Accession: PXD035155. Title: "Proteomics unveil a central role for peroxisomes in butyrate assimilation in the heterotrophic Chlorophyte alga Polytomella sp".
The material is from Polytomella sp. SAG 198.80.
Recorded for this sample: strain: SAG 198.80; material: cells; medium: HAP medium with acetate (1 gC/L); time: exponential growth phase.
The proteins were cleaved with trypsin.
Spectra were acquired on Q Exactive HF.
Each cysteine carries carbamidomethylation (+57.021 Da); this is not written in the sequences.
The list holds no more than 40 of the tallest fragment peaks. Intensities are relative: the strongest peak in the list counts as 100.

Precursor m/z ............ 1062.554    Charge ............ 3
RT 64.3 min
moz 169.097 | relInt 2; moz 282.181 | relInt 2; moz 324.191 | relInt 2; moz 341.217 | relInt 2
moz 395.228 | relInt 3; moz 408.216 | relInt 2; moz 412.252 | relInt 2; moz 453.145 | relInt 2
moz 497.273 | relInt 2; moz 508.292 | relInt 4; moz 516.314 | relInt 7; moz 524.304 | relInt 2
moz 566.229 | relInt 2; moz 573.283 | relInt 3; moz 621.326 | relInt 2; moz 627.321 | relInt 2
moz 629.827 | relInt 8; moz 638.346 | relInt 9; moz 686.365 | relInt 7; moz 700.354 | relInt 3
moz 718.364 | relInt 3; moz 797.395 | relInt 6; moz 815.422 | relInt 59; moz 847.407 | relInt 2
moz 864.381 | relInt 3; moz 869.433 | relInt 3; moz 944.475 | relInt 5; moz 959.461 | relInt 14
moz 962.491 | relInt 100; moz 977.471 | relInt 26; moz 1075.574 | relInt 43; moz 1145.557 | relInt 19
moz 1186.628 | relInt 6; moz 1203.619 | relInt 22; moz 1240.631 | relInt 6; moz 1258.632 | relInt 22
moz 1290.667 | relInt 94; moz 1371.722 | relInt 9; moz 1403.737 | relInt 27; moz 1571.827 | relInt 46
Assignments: y4 516.314, y6 +SD 718.364, y7 +P 815.422, y7^2 408.216, y8 +F 962.491, y9 +I 1075.574, y10 +Q 1203.619, y11 +S 1290.667, y12 +I 1403.737, y14 +PA 1571.827, y21^2 1186.628, b3 +QVL 341.217, b4 +A 412.252, b8 977.471, b10 +PA 1145.557, b11 +L 1258.632, b12 +L 1371.722, y6-H2O 700.354, y8-H2O 944.475, b3-NH3 324.191, b4-NH3 395.228, b7-NH3 797.395, b8-H2O 959.461, b11-H2O 1240.631, int. PA 169.097, int. PAL 282.181, int. PALLE 524.304, int. LCEY 566.229, int. PALLEN 638.346
Leading candidate: QVLALCEYPALLENPAISQIFPSDVIER - 0.99
Share of listed intensity explained: 94%
Backbone bonds with an ion: 16 of 27
Protein match: alanine transaminase (PPAR00522_LOCUS7866, A0A7S0UTI2)
Residues: 145-172
Measured neutral mass: 3184.640 Da
Residues the ladder does not order: Q1-L3, L5-E7, P9-A10, E13-N14, P15-A16, S23-D24, V25-R28